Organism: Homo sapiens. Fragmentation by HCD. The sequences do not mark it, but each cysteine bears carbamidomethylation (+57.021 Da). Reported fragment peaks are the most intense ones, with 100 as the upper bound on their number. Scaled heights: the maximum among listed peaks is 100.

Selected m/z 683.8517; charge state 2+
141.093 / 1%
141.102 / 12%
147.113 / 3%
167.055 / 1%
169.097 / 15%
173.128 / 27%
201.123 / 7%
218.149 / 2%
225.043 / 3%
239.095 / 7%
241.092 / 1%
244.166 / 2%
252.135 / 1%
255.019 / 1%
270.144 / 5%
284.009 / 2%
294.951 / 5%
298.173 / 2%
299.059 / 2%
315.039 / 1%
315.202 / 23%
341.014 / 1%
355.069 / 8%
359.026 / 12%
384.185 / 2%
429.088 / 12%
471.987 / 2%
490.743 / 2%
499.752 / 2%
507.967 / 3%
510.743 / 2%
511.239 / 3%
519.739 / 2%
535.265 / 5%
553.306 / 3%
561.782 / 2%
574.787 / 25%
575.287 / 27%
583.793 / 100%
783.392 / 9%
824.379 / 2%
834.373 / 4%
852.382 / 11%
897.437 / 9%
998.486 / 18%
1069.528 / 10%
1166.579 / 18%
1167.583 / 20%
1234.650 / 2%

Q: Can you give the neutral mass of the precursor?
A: Result 1365.689 Da; calc: (m/z − 1.00728) × 2.

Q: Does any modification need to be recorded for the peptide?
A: No, there is none to report.

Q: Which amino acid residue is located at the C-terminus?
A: It is lysine (K).

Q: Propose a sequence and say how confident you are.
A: SLPATNTETHPAK
Confidence in the match: 99%
Not ruled out: none

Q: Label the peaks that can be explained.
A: 141.102 (int(PA-CO)), 147.113 (y1), 169.097 (int(PA)), 173.128 (a2), 201.123 (b2), 218.149 (y2), 252.135 (int(PAT-H2O)), 270.144 (int(PAT)), 298.173 (b3), 315.202 (y3), 384.185 (int(PATN)), 490.743 (y9-H2O 2+), 499.752 (y9 2+), 535.265 (y10 2+), 553.306 (y5), 574.787 (y11-H2O 2+), 575.287 (b11 2+), 583.793 (y11 2+), 783.392 (y7), 897.437 (y8), 998.486 (y9), 1069.528 (y10), 1166.579 (y11), 1167.583 (y11 M+1)

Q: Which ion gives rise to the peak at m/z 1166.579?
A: The peak at m/z 1166.579 is y11: the last 11 residues (PATNTETHPAK), charge 1+.

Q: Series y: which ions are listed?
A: y1, y2, y3, y5, y7, y8, y9, y10 and y11.

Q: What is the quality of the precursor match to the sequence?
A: The error is 0.0 ppm relative to the theoretical m/z of 683.8517.